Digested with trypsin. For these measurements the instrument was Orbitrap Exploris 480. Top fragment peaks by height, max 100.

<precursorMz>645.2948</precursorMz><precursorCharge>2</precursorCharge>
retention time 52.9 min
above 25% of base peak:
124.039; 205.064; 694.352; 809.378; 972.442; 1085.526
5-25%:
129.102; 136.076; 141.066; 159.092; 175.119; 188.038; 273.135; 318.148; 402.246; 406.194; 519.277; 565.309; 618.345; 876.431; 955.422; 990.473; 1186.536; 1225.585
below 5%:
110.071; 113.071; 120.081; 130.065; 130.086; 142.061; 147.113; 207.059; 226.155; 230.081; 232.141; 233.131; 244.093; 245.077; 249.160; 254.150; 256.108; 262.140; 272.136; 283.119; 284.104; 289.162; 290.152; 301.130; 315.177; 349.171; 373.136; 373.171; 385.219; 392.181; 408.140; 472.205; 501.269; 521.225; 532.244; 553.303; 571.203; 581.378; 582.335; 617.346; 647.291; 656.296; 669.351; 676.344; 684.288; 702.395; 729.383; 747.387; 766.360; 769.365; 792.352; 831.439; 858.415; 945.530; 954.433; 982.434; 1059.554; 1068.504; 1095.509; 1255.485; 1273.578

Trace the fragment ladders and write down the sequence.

The precursor's neutral mass is 1288.575 Da, given m/z 645.2948 and charge 2+.

y series, C-terminal end first, starting from the mass of water plus a proton (19.018):
y1 175.119: +156.101 = R
y2 289.162: +114.043 = N
y3 402.246: +113.084 = L/I
y4 565.309: +163.063 = Y
y5 694.352: +129.043 = E
y6 809.378: +115.026 = D
y7 972.442: +163.064 = Y
y8 1085.526: +113.084 = L/I
Going from the last y ion to the whole peptide (MH+): 204.06 = perhaps G + M(+15.99) (order unknown)

b ladder, read from the N-terminal end, beginning with a proton (1.007):
b2 205.064: +204.057 = perhaps G + M(+15.99) (order unknown)
b3 318.148: +113.084 = L/I

What the steps support is <gap 204.057>LYDEYLNR; they leave the rest open. Leu and Ile weigh the same, so both are written L.

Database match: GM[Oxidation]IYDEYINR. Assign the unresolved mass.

Gap 204.057 -> GM[Oxidation] (204.057)
Whole peptide: calculated 1288.576 Da, measured 1288.575.

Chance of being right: 99%
Matched peaks:
175.119 → y1
289.162 → y2
402.246 → y3
565.309 → y4
694.352 → y5
809.378 → y6
972.442 → y7
1085.526 → y8
205.064 → b2
318.148 → b3
272.136 → y2-NH3
385.219 → y3-NH3
676.344 → y5-H2O
792.352 → y6-NH3
954.433 → y7-H2O
955.422 → y7-NH3
1068.504 → y8-NH3
141.066 → b2-CH4SO
254.150 → b3-CH4SO
290.152 → a3
245.077 → DE internal
392.181 → IYD internal
408.140 → YDE internal
521.225 → IYDE internal
571.203 → YDEY internal
136.076 → imm Y